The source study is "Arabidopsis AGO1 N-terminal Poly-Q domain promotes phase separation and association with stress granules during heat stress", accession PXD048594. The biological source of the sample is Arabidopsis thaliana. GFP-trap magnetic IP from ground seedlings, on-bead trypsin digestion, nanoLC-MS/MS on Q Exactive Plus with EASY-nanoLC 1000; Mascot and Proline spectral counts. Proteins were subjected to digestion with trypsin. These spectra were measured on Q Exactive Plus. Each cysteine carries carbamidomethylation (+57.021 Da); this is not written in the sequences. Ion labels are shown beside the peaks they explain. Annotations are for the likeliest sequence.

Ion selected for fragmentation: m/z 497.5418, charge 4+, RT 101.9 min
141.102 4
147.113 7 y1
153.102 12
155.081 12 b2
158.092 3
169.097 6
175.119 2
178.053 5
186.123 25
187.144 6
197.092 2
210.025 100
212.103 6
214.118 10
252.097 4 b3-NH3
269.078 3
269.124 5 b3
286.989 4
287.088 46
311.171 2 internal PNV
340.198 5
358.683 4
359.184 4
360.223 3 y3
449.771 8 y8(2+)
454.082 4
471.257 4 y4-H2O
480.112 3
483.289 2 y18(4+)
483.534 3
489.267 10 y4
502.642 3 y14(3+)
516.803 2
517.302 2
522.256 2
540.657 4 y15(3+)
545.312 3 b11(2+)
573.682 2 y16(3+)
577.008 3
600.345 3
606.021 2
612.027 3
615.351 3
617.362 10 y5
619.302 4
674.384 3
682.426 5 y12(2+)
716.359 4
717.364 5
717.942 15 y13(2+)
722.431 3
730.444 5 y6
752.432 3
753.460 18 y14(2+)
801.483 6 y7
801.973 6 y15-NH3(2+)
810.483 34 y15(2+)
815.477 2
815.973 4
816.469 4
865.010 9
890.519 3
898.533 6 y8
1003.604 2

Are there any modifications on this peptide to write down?
No modifications to list.

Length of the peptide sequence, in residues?
Its length is 19 residues.

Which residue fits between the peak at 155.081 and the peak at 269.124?
The difference is 114.043, which corresponds to asparagine (N), residue mass 114.043.

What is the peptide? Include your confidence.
{"GPNVNAAVRPLPALKENVK": "very strong"}